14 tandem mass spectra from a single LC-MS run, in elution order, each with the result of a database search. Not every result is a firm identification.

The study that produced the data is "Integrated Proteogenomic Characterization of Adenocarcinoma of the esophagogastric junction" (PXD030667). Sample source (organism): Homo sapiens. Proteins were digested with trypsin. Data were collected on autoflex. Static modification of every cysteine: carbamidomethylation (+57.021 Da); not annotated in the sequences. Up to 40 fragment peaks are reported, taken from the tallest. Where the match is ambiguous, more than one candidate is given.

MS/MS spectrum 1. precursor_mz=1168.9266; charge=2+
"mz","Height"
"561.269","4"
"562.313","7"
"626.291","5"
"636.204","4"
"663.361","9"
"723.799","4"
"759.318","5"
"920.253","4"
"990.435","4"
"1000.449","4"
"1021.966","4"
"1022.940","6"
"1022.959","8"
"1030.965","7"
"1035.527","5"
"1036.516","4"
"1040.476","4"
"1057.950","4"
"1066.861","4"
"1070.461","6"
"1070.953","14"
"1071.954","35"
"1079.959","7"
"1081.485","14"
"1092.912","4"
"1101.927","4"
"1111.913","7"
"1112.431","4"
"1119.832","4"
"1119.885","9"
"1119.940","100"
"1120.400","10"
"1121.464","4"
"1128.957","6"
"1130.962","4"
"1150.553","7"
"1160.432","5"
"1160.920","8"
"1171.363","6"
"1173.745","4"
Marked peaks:
562.313: y4
663.361: y5 +T
1035.527: y9
1150.553: y10 +D
626.291: b5-H3PO4
1119.940: p-H3PO4++
1160.432: p-NH3++
Shortlist:
1. REEQT[Phospho]DT[Phospho]S[Phospho]DGESVTHHIR	possible, 50%
2. REEQTDT[Phospho]S[Phospho]DGES[Phospho]VTHHIR	unlikely, 10%
3. something unlisted	possible, 40%

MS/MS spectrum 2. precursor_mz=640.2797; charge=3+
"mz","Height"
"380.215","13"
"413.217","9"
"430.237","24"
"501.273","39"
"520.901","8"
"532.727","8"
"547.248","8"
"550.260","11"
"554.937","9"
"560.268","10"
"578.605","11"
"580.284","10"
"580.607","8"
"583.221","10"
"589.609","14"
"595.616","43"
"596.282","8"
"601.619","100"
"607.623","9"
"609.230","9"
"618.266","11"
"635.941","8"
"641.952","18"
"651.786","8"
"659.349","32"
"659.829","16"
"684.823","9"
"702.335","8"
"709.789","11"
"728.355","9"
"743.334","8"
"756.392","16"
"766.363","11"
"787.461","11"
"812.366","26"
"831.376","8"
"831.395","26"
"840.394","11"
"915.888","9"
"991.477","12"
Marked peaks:
430.237: y4
501.273: y5 +A
659.349: y7 +GT
756.392: y8 +P
618.266: y13++
547.248: b5
812.366: b8 +HGA
709.789: b14++
413.217: y4-NH3
702.335: y15-H3PO4++
766.363: y16-H3PO4++
915.888: y18-NH3++
607.623: p-H3PO4+++
Shortlist:
1. AAFQEHGAPSS[Phospho]PGTAPASR	likely, 70%
2. AAFQEHGAPS[Phospho]SPGTAPASR	unlikely, 25%

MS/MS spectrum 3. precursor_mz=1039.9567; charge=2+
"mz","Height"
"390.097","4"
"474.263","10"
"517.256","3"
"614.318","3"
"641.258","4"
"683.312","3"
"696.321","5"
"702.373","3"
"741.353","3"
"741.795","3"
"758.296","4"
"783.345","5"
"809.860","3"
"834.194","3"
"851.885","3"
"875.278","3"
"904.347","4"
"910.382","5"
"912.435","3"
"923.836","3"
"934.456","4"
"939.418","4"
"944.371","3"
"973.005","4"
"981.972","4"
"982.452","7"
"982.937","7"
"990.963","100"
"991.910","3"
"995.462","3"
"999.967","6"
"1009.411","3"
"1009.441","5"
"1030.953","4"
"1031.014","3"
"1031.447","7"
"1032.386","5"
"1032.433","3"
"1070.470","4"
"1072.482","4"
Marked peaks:
474.263: y4
641.258: y5 +S[Phospho]
783.345: y7 +AA
1009.441: y9 +PE
696.321: y12++ +RPE
851.885: y15++ +PVD
982.452: y18++ +SSS
1070.470: b10
614.318: y6-H3PO4
944.371: b18-NH3++
990.963: p-H3PO4++
1030.953: p-H2O++
1031.447: p-NH3++
Shortlist:
1. DSSSPVDRPEPEAAS[Phospho]PTTR	likely, 70%
2. something unlisted	unlikely, 30%

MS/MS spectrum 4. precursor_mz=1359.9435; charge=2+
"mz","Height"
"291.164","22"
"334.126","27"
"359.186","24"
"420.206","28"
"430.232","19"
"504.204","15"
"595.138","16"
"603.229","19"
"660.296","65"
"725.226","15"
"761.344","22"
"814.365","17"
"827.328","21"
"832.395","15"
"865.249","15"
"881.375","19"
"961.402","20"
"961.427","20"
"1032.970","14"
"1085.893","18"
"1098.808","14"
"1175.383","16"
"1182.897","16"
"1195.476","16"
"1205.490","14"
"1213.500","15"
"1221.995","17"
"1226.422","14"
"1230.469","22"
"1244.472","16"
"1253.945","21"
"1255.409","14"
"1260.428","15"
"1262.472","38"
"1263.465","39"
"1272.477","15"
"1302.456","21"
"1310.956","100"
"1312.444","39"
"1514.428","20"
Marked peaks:
291.164: y3 +SGK
420.206: y4 +E
827.328: y7 +EYD
1514.428: y12
359.186: b3 +KET
660.296: b5 +WD
761.344: b6 +T
832.395: b7 +A
961.427: b8 +E
1205.490: b10 +ED
814.365: b7-H2O
1310.956: p-H3PO4++
504.204: int. TWDT
Shortlist:
1. KETWDTAEEDS[Phospho]GT[Phospho]DS[Phospho]EYDESGK	possible, 40%
2. KETWDTAEEDS[Phospho]GTDS[Phospho]EY[Phospho]DESGK	unlikely, 25%
3. KETWDTAEEDSGT[Phospho]DS[Phospho]EY[Phospho]DESGK	unlikely, 10%
4. KETWDTAEEDS[Phospho]GT[Phospho]DSEY[Phospho]DESGK	unlikely, 5%
5. something unlisted	unlikely, 20%

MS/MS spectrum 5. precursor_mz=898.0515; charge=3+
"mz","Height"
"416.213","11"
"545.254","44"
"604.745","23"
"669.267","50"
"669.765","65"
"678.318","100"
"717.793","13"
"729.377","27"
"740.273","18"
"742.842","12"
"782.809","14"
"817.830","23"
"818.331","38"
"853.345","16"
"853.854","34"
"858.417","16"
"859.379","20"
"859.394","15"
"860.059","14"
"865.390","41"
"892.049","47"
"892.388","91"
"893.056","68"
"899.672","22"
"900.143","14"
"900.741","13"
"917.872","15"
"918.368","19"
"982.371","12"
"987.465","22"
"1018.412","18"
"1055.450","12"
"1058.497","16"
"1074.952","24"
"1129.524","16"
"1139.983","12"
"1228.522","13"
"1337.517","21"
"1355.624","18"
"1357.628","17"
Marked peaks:
416.213: y4
545.254: y5 +E
729.377: y7 +AL
858.417: y8 +E
987.465: y9 +E
1058.497: y10 +A
1129.524: y11 +A
1355.624: y13 +PE
678.318: y13++
742.842: y14++ +E
604.745: b10++
1337.517: b11 +E
669.267: b11++
717.793: b12++ +P
817.830: b14++ +EA
853.345: b15++ +A
917.872: b16++ +E
740.273: b7-H3PO4
865.390: p-H3PO4+++
892.049: p-H2O+++
892.388: p-NH3+++
669.765: b11++ M+1
818.331: b14++ M+1
918.368: b16++ M+1
Shortlist:
1. T[Phospho]HTDSSEKELEPEAAEEALEN[Deamidated]GPK	possible, 50%
2. something unlisted	possible, 50%

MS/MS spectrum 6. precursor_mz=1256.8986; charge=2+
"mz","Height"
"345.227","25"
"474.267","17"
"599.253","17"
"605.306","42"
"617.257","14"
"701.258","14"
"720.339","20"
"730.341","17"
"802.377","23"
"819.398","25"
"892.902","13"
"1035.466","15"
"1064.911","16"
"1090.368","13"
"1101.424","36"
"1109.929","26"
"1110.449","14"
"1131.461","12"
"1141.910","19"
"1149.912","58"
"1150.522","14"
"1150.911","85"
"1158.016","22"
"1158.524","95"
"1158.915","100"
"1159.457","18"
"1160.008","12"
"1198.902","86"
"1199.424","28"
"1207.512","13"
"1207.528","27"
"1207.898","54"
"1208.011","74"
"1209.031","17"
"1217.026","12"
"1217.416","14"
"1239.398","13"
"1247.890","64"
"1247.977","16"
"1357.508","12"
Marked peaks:
345.227: y3 +GLR
474.267: y4 +E
605.306: y5 +M
720.339: y6 +D
819.398: y7 +V
1035.466: y9 +TD
1150.522: y10 +D
802.377: y7-NH3
701.258: b6-H3PO4
1207.898: p-H3PO4++
1247.890: p-H2O++
Shortlist:
1. EEGRCS[Phospho]S[Phospho]S[Phospho]DDDTDVDMEGLR	possible, 55%
2. something unlisted	possible, 45%

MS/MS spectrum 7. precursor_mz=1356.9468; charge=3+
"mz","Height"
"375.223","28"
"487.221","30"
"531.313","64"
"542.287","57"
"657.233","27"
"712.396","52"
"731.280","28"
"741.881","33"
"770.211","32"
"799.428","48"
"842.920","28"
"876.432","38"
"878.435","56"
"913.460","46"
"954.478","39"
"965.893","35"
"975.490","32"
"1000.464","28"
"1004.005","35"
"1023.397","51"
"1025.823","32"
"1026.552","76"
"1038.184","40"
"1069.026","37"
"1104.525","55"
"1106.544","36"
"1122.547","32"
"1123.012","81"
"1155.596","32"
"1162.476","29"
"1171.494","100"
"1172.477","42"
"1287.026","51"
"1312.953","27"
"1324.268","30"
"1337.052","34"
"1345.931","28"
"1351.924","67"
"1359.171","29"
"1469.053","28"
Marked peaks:
375.223: y3 +EVK
531.313: y5 +GV
876.432: y8 +DET
975.490: y9 +V
1104.525: y10 +E
542.287: b5
712.396: b7 +AV
799.428: b8 +S
913.460: b9 +N
1026.552: b10 +I
1123.012: y20-NH3++
954.478: b18-H3PO4++
1004.005: b19-H3PO4++
1324.268: p-H3PO4+++
Shortlist:
1. KVQGEAVSNIQENTQT[Phospho]PTVQEESEEEEVDETGVEVK	possible, 40%
2. KVQGEAVSNIQENTQTPT[Phospho]VQEESEEEEVDETGVEVK	unlikely, 20%
3. KVQGEAVSNIQENTQTPTVQEES[Phospho]EEEEVDETGVEVK	unlikely, 20%
4. KVQGEAVSNIQENT[Phospho]QTPTVQEESEEEEVDETGVEVK	unlikely, 10%

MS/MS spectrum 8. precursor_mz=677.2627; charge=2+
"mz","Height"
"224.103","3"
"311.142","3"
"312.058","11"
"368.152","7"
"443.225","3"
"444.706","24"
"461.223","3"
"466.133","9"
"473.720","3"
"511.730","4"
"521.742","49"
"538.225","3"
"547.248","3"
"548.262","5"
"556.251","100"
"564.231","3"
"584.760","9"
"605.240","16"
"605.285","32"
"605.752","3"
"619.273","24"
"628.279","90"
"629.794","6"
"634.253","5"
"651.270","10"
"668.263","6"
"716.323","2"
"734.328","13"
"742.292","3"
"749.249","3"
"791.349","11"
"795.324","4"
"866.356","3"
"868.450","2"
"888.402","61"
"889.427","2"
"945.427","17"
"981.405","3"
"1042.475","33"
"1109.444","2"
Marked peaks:
548.262: y6
605.285: y7 +G
734.328: y8 +E
791.349: y9 +G
888.402: y10 +P
444.706: y10++
945.427: y11 +G
1042.475: y12 +P
521.742: y12++
605.240: y13++ +S[Phospho]
312.058: b3 +SGS[Phospho]
466.133: b5 +PG
749.249: b8 +PGE
443.225: y5-H2O
716.323: y8-H2O
556.251: y13-H3PO4++
584.760: y14-H3PO4++
368.152: b5-H3PO4
651.270: b8-H3PO4
795.324: b10-H3PO4
866.356: b11-H3PO4
1109.444: b14-H3PO4
628.279: p-H3PO4++
668.263: p-H2O++
Shortlist:
1. SGS[Phospho]PGPGEGSAGGEK	confident, 99%

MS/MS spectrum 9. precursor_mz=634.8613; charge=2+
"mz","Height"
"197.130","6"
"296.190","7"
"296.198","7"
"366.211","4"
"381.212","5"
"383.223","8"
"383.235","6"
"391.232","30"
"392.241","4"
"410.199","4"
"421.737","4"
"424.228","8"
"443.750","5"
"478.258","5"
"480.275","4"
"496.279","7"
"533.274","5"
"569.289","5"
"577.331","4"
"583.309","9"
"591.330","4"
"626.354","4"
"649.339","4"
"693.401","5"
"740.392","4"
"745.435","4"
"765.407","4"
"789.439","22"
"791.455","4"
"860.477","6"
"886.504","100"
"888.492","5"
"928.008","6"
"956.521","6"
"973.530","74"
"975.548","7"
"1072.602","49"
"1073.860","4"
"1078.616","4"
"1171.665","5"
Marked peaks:
391.232: y3 +PFK
789.439: y7
886.504: y8 +P
443.750: y8++
973.530: y9 +S
1072.602: y10 +V
1171.665: y11 +V
197.130: b2 +PV
296.198: b3 +V
383.223: b4 +S
480.275: b5 +P
577.331: b6 +P
765.407: b8 +TS
975.548: b10 +IP
956.521: y9-NH3
478.258: y9-H2O++
860.477: b9-H2O
626.354: p-NH3++
381.212: int. VSPP
Shortlist:
1. PVVSPPTSIPFK	confident, 99%

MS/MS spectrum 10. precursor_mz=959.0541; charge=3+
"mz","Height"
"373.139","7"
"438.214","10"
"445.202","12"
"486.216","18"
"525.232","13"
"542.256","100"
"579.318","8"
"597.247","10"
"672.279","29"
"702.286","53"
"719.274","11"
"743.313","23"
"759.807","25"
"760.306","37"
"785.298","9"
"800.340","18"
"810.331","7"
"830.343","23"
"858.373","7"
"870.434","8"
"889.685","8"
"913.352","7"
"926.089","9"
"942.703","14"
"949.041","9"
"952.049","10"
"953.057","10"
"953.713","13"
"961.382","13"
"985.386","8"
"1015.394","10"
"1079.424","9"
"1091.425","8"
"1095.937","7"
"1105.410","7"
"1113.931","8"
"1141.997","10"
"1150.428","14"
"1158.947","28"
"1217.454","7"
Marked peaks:
445.202: y5
542.256: y6 +P
702.286: y7 +C
830.343: y8 +Q
961.382: y9 +M
373.139: b4
486.216: b5 +L
672.279: b7 +GE
743.313: b8 +A
800.340: b9 +G
525.232: b6-H2O
Shortlist:
1. DGAELGEAGGST[Phospho]PNTVTM[Oxidation]EMQCPPGNAS via the M+1 peak	possible, 50%
2. DGAELGEAGGS[Phospho]TPNTVTM[Oxidation]EMQCPPGNAS via the M+1 peak	unlikely, 20%
3. DGAELGEAGGSTPNT[Phospho]VTM[Oxidation]EMQCPPGNAS via the M+1 peak	unlikely, 10%
4. DGAELGEAGGSTPNTVT[Phospho]M[Oxidation]EMQCPPGNAS via the M+1 peak	unlikely, 5%
5. something unlisted	unlikely, 15%

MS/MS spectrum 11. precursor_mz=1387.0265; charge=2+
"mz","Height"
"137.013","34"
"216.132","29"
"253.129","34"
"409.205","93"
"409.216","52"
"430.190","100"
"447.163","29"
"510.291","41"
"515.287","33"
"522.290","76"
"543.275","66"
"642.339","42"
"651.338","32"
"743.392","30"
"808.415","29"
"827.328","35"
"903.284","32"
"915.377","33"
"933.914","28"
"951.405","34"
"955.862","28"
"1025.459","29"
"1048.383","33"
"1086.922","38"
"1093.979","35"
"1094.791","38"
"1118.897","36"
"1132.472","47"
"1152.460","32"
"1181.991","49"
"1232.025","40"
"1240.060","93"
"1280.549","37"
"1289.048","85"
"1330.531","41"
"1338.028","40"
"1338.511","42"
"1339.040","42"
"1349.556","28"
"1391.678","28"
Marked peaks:
409.205: y3 +DFK
522.290: y4 +I
651.338: y5 +E
1048.383: y8 +S[Phospho]DD
430.190: b4
543.275: b5 +L
642.339: b6 +V
743.392: b7 +T
1391.678: b12
1338.028: p-H3PO4++
Shortlist:
1. NTVDLVTTCHIHS[Phospho]S[Phospho]S[Phospho]DDEIDFK	likely, 80%
2. something unlisted	unlikely, 20%

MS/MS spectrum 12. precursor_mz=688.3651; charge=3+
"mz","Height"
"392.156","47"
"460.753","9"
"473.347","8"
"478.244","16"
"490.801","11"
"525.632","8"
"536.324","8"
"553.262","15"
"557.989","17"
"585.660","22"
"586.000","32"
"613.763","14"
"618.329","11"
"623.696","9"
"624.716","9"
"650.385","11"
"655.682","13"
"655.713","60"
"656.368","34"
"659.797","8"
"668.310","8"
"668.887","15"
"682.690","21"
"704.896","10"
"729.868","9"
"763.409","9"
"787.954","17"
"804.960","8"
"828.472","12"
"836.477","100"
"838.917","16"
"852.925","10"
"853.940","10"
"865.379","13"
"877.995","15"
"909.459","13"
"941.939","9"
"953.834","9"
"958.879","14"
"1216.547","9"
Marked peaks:
490.801: y9++
787.954: y16++
836.477: y17++ +P
557.989: y17+++
618.329: y18+++ +T[Phospho]
392.156: b3 +PLT[Phospho]
852.925: b17++
909.459: b18++ +I
877.995: y18-H3PO4++
655.713: p-H3PO4+++
682.690: p-NH3+++
Shortlist:
1. PLT[Phospho]PPAAGGLQNHTVGIIVK	possible, 60%
2. something unlisted	possible, 40%

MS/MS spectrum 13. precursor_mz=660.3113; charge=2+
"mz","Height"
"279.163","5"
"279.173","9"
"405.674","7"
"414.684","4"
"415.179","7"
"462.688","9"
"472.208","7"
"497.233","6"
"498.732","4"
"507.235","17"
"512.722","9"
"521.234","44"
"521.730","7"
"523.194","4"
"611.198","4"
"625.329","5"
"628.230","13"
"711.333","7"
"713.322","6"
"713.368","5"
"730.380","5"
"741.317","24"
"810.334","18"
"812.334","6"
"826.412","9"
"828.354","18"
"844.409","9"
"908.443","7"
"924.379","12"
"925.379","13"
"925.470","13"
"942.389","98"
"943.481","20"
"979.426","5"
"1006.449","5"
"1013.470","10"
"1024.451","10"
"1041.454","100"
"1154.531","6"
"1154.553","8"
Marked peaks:
279.173: y2 +LF
628.230: b6
741.317: b7 +I
828.354: b8 +S
414.684: b8++
942.389: b9 +N
1041.454: b10 +V
521.234: b10++
1154.553: b11 +L
523.194: b5-H2O
611.198: b6-NH3
730.380: b8-H3PO4
810.334: b8-H2O
405.674: b8-H2O++
844.409: b9-H3PO4
924.379: b9-H2O
925.379: b9-NH3
462.688: b9-H2O++
943.481: b10-H3PO4
1024.451: b10-NH3
512.722: b10-NH3++
713.322: a7
1013.470: a10
Shortlist:
1. KSS[Phospho]TGSISNVLF	possible, 45%
2. KS[Phospho]STGSISNVLF	unlikely, 35%
3. KSST[Phospho]GSISNVLF	unlikely, 10%
4. KSSTGS[Phospho]ISNVLF	unlikely, 5%

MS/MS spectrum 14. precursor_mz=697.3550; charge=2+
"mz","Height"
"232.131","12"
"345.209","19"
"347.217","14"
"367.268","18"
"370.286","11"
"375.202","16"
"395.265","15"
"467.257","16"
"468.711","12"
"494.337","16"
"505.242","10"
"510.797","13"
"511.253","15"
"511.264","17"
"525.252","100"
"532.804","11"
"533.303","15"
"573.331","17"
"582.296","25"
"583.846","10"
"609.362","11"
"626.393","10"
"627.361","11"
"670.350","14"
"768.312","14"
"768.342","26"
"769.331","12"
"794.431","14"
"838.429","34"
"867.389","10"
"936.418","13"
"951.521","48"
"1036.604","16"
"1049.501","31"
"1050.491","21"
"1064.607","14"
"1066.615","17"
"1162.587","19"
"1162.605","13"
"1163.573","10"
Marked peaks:
232.131: y2 +VN
345.209: y3 +L
626.393: y6 +PAL
768.342: b6
936.418: b8 +PA
468.711: b8++
1049.501: b9 +L
525.252: b9++
1162.587: b10 +L
609.362: y6-NH3
670.350: b6-H3PO4
838.429: b8-H3PO4
951.521: b9-H3PO4
1064.607: b10-H3PO4
532.804: b10-H3PO4++
395.265: int. IPAL
Shortlist:
1. TS[Phospho]RTEIPALLVN	possible, 40%
2. TSRT[Phospho]EIPALLVN	unlikely, 20%
3. T[Phospho]SRTEIPALLVN	unlikely, 15%
4. something unlisted	unlikely, 25%